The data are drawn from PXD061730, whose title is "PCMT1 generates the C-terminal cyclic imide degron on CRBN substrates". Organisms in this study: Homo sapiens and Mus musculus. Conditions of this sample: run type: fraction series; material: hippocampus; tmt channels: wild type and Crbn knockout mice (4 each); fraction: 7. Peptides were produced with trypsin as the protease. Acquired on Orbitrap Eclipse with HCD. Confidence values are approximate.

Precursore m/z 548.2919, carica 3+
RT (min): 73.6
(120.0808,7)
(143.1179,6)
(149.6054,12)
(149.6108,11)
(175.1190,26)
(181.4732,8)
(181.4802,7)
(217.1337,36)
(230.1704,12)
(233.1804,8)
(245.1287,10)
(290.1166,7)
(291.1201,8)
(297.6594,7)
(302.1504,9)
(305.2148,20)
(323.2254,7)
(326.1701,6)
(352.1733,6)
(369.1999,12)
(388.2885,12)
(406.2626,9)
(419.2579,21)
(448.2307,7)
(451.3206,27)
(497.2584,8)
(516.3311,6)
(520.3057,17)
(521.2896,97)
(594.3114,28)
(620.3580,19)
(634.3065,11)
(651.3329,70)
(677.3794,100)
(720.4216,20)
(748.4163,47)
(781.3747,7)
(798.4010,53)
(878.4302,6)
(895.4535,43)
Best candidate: [+304.2071]-TDVGAPFGPQGHR (99%)
Modifications: a TMTpro tag on the N-terminus; Formula: C66[13C]7H112N20[15N]2O21; Calculated mass: 1641.8548 Da; Mass error: -0.6 ppm; Cleavages seen: 11 of 12
Assigned peaks: 120.08 = imm. F, 175.12 = y1, 217.13 = internal PF-CO, 245.13 = internal PF, 297.66 = y5++, 302.15 = internal PFG, 305.21 = whole tag, 326.17 = y6++, 352.17 = y3-NH3, 369.20 = y3, 406.26 = b1, 448.23 = y8++, 497.26 = y4, 521.29 = b2, 594.31 = y5, 620.36 = b3, 634.31 = y6-NH3, 651.33 = y6, 677.38 = b4, 720.42 = a5, 748.42 = b5, 781.37 = y7-NH3, 798.40 = y7, 878.43 = y8-NH3, 895.45 = y8